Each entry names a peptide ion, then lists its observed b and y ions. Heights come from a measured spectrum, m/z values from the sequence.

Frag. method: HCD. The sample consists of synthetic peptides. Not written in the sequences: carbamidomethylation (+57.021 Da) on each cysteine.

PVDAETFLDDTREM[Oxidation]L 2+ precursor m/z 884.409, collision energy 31
```text
197.128 [42.5] = b2
279.137 [2.7] = y2
312.155 [100.0] = b3
383.193 [47.5] = b4
408.180 [1.3] = y3
512.235 [42.9] = b5
613.283 [19.3] = b6
665.329 [47.7] = y5
680.823 [1.1] = b12^2
745.344 [3.6] = b13^2
760.351 [8.2] = b7
780.356 [20.9] = y6
786.348 [0.6] = y13^2
818.862 [4.4] = b14^2
873.435 [3.1] = b8
895.383 [35.6] = y7
988.462 [3.0] = b9
1008.467 [38.8] = y8
1103.489 [2.9] = b10
1155.535 [33.1] = y9
1256.583 [41.8] = y10
1385.625 [18.1] = y11
1456.662 [12.0] = y12
1489.681 [3.1] = b13
1571.689 [24.6] = y13
1670.758 [3.7] = y14
```

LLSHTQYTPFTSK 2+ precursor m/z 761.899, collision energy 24
```text
147.113 [5.9] = y1
227.175 [6.9] = b2
234.145 [14.6] = y2
314.207 [1.9] = b3
335.193 [14.1] = y3
451.266 [14.6] = b4
472.745 [1.2] = b8^2
482.261 [2.5] = y4
521.272 [1.1] = b9^2
552.314 [12.3] = b5
579.314 [39.9] = y5
594.806 [1.1] = b10^2
605.299 [44.2] = y10^2
645.330 [2.0] = b11^2
648.815 [100.0] = y11^2
680.361 [21.7] = y6
680.373 [21.7] = b6
705.357 [19.5] = y12^2
843.425 [27.2] = y7
843.436 [27.2] = b7
944.484 [24.0] = b8
971.483 [19.2] = y8
1041.536 [1.3] = b9
1072.531 [39.5] = y9
1188.605 [8.4] = b10
1209.590 [5.5] = y10
1289.652 [7.4] = b11
1296.622 [13.8] = y11
1376.684 [3.6] = b12
```

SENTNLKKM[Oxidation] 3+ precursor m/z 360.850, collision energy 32
```text
166.053 [100.0] = y1
217.082 [47.0] = b2
268.167 [15.9] = y4^2
294.148 [95.0] = y2
325.189 [18.0] = y5^2
375.713 [26.0] = y6^2
422.243 [71.3] = y3
535.327 [49.0] = y4
649.370 [43.9] = y5
```

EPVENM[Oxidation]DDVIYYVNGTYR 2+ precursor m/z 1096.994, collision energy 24
```text
338.182 [11.0] = y2
496.251 [19.0] = y4
610.294 [70.0] = y5
709.363 [39.2] = y6
869.891 [11.1] = y14^2
872.426 [61.2] = y7
1035.489 [100.0] = y8
1148.573 [53.9] = y9
1247.642 [8.8] = y10
1362.669 [14.9] = y11
1477.696 [29.8] = y12
1738.774 [13.5] = y14
1867.817 [8.7] = y15
```

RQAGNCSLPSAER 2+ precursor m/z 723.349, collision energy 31
```text
175.119 [100.0] = y1
285.167 [5.2] = b2
527.268 [5.9] = b5
559.283 [23.6] = y5
636.294 [5.4] = b12^2
672.367 [5.2] = y6
687.299 [4.7] = b6
759.400 [6.4] = y7
774.331 [12.9] = b7
887.415 [81.9] = b8
919.430 [6.5] = y8
1071.500 [7.8] = b10
1090.495 [8.7] = y10
1142.537 [14.3] = b11
1161.532 [22.5] = y11
1271.580 [68.5] = b12
1289.590 [37.1] = y12
```

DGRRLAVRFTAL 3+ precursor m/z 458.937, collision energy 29
```text
132.102 [100.0] = y1
203.139 [27.7] = y2
243.133 [48.4] = b4^2
299.675 [8.7] = b5^2
462.778 [7.0] = b8^2
523.827 [10.9] = y9^2
622.355 [18.3] = b11^2
706.425 [11.4] = y6
777.462 [12.6] = y7
890.546 [14.4] = y8
```

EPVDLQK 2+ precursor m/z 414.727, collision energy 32
```text
147.113 [34.9] = y1
275.171 [30.5] = y2
350.205 [15.1] = y6^2
388.255 [37.7] = y3
503.282 [100.0] = y4
602.351 [54.9] = y5
699.404 [2.5] = y6
```

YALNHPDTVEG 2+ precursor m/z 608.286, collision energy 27
```text
205.082 [37.9] = y2
235.108 [36.3] = b2
304.150 [4.2] = y3
348.192 [2.9] = b3
405.198 [0.8] = y4
406.190 [1.7] = b7^2
456.714 [20.6] = b8^2
462.235 [2.4] = b4
491.235 [1.1] = y9^2
506.248 [11.0] = b9^2
570.770 [16.3] = b10^2
599.294 [29.3] = b5
617.278 [9.7] = y6
696.346 [0.9] = b6
754.337 [3.3] = y7
811.373 [8.7] = b7
868.380 [10.8] = y8
912.421 [58.8] = b8
981.464 [23.9] = y9
1011.489 [100.0] = b9
1052.501 [7.7] = y10
1140.532 [2.0] = b10
```